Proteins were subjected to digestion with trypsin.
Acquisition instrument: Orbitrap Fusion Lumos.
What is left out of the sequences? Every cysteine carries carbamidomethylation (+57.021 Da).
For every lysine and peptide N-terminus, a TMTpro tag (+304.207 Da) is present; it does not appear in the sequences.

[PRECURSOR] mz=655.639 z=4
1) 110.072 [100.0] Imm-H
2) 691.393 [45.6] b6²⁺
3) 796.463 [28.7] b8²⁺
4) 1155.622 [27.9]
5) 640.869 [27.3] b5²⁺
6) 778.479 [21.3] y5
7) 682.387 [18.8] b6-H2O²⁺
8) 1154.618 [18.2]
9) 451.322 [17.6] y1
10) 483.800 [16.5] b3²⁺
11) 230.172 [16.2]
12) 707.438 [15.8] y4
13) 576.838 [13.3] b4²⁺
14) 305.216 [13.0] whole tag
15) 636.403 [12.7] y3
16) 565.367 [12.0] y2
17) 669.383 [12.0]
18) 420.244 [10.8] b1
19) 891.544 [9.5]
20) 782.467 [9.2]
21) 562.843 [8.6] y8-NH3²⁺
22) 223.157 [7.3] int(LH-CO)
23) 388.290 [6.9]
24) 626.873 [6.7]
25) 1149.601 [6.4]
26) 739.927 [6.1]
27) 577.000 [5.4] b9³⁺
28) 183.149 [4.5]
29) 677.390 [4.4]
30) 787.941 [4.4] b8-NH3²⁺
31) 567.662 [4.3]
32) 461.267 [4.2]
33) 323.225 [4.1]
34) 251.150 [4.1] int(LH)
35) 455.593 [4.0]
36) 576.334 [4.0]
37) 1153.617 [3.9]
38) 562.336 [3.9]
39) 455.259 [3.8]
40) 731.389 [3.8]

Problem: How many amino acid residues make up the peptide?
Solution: Peptide length = 15 residues.

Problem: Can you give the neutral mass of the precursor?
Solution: Taking the proton mass 1.00728 off the m/z and then multiplying by 4 gives 2618.527 Da.

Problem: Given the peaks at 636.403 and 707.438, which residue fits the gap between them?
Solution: Taking the difference yields 71.035, in agreement with alanine (A), residue mass 71.037.

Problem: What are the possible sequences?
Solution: DKNWQTPLHIAAANK
Match confidence: 99%

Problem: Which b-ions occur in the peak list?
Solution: b1, b3, b4, b5, b6, b8 and b9.

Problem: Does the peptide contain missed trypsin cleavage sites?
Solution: Yes, 1: after K2.

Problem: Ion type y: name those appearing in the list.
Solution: y1, y2, y3, y4 and y5.